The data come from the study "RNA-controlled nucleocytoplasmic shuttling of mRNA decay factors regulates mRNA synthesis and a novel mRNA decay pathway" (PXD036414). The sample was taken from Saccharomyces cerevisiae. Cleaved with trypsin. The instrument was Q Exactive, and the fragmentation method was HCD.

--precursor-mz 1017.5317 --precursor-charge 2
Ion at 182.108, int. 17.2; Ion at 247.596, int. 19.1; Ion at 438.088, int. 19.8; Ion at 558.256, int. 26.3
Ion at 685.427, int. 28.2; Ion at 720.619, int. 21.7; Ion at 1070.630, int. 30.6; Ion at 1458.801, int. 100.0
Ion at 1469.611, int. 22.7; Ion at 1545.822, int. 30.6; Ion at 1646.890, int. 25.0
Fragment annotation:
ion	m/z
y6+	685.427
y10+	1070.630
y13+	1458.801
y14+	1545.822
y15+	1646.890
b6-H2O+	558.256
Best hit: TNTATSPYQSLANSPLIQK
Estimated confidence: probable
Mods: none; Theoretical neutral mass: 2033.0429 Da; Mass error: +2.9 ppm; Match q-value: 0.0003; Protein match: Anaphase-promoting complex subunit CDC16 (CDC16, P09798); Protein positions: 90-108; Neutral mass: 2033.049 Da